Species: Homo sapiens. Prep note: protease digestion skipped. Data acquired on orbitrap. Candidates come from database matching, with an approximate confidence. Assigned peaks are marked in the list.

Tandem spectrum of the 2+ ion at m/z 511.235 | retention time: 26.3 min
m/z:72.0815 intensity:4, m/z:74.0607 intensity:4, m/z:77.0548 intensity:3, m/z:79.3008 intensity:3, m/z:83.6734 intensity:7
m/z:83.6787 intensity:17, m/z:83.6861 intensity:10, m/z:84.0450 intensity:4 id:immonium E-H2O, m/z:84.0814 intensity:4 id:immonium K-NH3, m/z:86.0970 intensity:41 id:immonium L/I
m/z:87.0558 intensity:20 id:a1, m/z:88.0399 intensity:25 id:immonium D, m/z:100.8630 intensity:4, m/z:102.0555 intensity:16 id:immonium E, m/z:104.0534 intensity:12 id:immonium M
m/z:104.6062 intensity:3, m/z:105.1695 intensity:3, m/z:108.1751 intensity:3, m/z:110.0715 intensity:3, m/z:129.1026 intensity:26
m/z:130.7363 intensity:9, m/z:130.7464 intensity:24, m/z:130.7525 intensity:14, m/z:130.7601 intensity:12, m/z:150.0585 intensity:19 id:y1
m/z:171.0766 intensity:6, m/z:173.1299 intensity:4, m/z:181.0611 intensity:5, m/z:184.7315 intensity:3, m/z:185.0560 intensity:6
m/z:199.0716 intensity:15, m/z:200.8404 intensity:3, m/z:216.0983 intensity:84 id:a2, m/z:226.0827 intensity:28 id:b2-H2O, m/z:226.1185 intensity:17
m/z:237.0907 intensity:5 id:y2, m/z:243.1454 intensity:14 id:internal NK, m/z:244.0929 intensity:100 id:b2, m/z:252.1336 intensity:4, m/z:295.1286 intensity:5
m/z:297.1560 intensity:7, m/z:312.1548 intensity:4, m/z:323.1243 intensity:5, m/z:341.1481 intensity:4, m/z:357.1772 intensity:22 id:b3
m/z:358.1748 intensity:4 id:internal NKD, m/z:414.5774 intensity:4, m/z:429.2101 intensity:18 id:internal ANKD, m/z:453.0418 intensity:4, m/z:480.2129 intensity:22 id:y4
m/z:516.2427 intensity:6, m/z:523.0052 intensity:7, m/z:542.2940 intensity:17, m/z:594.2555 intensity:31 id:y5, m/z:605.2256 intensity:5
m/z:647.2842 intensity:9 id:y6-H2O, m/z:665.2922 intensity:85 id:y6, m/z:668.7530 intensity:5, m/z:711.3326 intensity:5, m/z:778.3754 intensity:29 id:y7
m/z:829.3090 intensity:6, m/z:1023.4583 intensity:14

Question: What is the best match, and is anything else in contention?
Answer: NEIANKDSM (very high)